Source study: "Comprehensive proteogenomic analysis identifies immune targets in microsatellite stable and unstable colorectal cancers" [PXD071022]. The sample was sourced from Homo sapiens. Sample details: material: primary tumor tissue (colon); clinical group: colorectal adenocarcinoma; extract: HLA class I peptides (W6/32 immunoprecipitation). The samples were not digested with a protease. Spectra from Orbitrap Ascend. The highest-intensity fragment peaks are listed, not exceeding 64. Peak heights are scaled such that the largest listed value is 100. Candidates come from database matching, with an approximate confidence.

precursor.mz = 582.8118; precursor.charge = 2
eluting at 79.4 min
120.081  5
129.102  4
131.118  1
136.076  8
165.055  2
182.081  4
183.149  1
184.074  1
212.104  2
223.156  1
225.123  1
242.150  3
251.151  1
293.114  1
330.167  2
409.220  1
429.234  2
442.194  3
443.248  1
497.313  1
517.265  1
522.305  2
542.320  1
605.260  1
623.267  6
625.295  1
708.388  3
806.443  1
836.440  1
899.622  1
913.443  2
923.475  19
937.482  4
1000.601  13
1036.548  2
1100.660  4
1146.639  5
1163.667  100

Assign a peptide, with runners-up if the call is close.
LQSQWLRAY, high

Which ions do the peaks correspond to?
182.081  y1
409.220  y3
522.305  y4
708.388  y5
836.440  y6
923.475  y7
242.150  b2
517.265  y8-H2O++
225.123  b2-NH3
136.076  Imm-Y

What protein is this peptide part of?
Ethanolamine kinase 1 (ETNK1, Q9HBU6), residues 365 to 373.

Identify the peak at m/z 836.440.
The m/z 836.440 peak is y6, meaning the last 6 residues (QWLRAY), charge 1+.

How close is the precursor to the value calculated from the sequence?
Referenced to the computed m/z of 582.8116, the error is +0.3 ppm.

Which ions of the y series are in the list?
y1, y3, y4, y5, y6 and y7.